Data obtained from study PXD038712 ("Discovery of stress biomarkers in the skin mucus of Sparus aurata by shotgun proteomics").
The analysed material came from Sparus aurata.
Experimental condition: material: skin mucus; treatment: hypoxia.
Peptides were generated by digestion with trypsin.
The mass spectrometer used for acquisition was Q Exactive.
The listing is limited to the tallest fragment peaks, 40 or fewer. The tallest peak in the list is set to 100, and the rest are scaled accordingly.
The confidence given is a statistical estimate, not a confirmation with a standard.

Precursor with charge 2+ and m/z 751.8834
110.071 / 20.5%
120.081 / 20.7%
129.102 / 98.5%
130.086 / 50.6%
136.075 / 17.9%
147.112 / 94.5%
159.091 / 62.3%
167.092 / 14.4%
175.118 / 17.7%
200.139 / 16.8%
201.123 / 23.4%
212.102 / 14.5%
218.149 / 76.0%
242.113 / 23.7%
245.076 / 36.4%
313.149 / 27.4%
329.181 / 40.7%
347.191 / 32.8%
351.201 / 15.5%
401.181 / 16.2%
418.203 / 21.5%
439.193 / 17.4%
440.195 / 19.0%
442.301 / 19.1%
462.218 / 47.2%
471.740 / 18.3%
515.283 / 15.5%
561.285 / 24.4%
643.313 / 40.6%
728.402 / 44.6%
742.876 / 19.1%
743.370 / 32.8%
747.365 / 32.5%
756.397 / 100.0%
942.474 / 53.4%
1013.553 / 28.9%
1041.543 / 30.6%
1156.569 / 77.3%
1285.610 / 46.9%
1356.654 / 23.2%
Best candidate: RSSSPQIWVDEAK, probability 0.99
Modifications: none | Formula: C65H103N19O22 | Calculated monoisotopic mass: 1501.7525 Da | Explained intensity: 85% | Cleavages seen: 8 of 12 | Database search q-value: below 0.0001 | From protein: dipeptidyl-peptidase IV (DPP9, A0A671VDL2) | Neutral mass: 1501.752 Da | Order not shown by the fragments: R1-S4, P5-Q6
Peak annotations:
b7	756.40
y1-H2O	129.10
y1	147.11
b10	1156.57
y2	218.15
imm(W)	159.09
b8	942.47
y1-NH3	130.09
y4	462.22
b11	1285.61
a7	728.40
y3-H2O	329.18
b6	643.31
internal DE	245.08
prec-NH3++	743.37
y3	347.19
y6	747.37
b9	1041.54
a9	1013.55
internal SPQ	313.15
y5	561.29
y2-NH3	201.12
b12	1356.65
b4	418.20
prec-H2O++	742.88
b8++	471.74
y2-H2O	200.14
b4-NH3	401.18